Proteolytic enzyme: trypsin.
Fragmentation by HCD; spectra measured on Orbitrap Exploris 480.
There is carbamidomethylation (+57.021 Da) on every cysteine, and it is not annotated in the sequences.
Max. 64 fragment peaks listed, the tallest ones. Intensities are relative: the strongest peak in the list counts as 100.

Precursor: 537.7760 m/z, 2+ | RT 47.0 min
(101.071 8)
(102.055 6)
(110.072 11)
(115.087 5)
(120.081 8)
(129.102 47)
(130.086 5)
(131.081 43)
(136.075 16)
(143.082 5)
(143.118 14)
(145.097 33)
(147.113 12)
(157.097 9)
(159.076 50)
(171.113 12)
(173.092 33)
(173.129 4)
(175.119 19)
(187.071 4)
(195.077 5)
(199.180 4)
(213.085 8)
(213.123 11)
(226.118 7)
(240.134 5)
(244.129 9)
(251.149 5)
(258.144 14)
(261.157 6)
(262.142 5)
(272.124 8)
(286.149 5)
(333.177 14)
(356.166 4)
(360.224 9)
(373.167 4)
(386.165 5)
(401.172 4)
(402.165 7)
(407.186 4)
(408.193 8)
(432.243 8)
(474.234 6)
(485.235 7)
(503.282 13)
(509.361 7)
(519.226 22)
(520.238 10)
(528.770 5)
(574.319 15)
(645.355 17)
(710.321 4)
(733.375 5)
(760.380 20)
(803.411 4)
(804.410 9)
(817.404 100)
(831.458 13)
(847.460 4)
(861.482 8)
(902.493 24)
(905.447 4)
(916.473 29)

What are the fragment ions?
147.11: y1 +K
262.14: y2 +D
333.18: y3 +A
432.24: y4 +V
503.28: y5 +A
574.32: y6 +A
645.36: y7 +A
760.38: y8 +D
817.40: y9 +G
916.47: y10 +V
159.08: b2 +SA
258.14: b3 +V
129.10: y1-H2O
130.09: y1-NH3
244.13: y2-H2O
240.13: b3-H2O
131.08: a2
528.77: prec-H2O^2+
115.09: int. AA-CO
143.08: int. AA
143.12: int. AV-CO
157.10: int. VG
171.11: int. AV
187.07: int. DA
272.12: int. VGD

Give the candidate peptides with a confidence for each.
SAVGDAAAVADK
Confidence: confident, 99%

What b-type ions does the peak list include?
b2 and b3.

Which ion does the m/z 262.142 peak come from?
m/z 262.142 is identified as y2, representing the last 2 residues (DK), charge 1+.